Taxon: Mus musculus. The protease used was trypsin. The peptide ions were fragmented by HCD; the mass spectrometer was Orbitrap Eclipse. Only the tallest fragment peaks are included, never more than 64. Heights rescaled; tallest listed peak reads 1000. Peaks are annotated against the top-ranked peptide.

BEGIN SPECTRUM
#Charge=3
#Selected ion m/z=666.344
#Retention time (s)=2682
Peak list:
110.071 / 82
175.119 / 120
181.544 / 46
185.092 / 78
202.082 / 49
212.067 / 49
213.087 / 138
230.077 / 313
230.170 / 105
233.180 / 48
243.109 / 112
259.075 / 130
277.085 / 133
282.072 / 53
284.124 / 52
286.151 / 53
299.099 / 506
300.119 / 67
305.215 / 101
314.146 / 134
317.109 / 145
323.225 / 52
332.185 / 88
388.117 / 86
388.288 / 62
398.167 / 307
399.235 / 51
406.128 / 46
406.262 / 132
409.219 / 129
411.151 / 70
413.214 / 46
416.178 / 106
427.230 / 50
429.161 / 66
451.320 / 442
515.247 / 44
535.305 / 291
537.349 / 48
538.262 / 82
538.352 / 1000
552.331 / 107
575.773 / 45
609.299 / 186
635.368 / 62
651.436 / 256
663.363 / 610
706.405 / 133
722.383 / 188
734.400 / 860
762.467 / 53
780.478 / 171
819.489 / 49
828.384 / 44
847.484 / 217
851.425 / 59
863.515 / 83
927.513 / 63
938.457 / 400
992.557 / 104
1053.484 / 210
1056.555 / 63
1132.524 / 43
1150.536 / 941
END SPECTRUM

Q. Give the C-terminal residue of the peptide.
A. R (arginine).

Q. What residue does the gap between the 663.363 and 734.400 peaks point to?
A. Taking the difference yields 71.037, in agreement with alanine (A), residue mass 71.037.

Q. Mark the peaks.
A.
| m/z | ion |
|---|---|
| 175.119 | y1 |
| 409.219 | y3 |
| 538.262 | y4 |
| 609.299 | y5 |
| 722.383 | y6 |
| 851.425 | y7 |
| 938.457 | y8 |
| 1053.484 | y9 |
| 1150.536 | y10 |
| 575.773 | y10 2+ |
| 406.262 | b1 |
| 535.305 | b2 |
| 663.363 | b3 |
| 734.400 | b4 |
| 847.484 | b5 |
| 1132.524 | y10-H2O |
| 927.513 | b6-NH3 |
| 635.368 | a3 |
| 706.405 | a4 |
| 819.489 | a5 |
| 185.092 | PD-CO internal |
| 213.087 | PD internal |
| 300.119 | PDS internal |
| 429.161 | PDSE internal |
| 305.215 | whole tag |

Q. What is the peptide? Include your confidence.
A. [+304.2071]-TEQALPDSELAEYAR
Match confidence: 0.99

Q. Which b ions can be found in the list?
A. b1, b2, b3, b4 and b5.